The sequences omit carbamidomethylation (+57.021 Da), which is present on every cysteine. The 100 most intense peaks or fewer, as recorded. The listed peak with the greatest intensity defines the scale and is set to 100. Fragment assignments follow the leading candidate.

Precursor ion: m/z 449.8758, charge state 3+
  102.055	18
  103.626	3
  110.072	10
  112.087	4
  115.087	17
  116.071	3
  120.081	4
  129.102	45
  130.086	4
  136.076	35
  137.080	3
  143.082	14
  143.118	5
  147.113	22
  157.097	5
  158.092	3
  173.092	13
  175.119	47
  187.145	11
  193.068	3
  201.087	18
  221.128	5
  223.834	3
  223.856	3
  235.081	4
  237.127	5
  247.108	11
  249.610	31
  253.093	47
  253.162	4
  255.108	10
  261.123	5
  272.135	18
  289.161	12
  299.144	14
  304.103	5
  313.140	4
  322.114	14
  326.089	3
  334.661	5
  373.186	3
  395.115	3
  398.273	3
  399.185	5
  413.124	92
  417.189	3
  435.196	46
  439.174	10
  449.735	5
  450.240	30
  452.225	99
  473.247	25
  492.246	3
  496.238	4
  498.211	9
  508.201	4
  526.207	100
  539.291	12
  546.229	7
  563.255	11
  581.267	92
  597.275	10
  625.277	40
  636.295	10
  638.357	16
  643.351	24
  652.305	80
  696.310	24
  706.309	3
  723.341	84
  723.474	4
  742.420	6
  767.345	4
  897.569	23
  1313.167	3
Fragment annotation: imm E 102.06, imm H 110.07, imm R-NH3 112.09, int. AA-CO 115.09, imm Y 136.08, imm Y M+1 137.08, int. AA 143.08, y1-NH3 158.09, int. AE-CO 173.09, y1 175.12, int. AE 201.09, b2-H2O 235.08, b2 253.09, y2-NH3 272.14, y2 289.16, b5++ 313.14, b3-H2O 395.12, b3 413.12, y3-NH3 435.20, y3 452.23, a4 498.21, b4-H2O 508.20, b4 526.21, y4-H2O 563.26, y4 581.27, b5 625.28, y5 652.31, b6 696.31, y6-NH3 706.31, y6 723.34, b7 767.35
Call: DHCLVAAEYNR
Estimated confidence: 0.99
Mods: only the fixed ones
Calculated mass: 1346.6037 Da
Share of listed intensity explained: 69%
Bond coverage: 9 of 10
Organism: Verticillium dahliae
Neutral mass: 1346.606 Da

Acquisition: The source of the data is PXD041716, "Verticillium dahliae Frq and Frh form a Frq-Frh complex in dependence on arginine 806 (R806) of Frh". Sample origin: Verticillium dahliae JR2. Sample details: strain: JR2; material: mycelium; medium: simulated xylem medium; time: 2 days; extract: GFP pull-down eluate. Cleaved with trypsin. Measured on Q Exactive HF. The software merged each recognised isotope cluster into one peak at charge 1.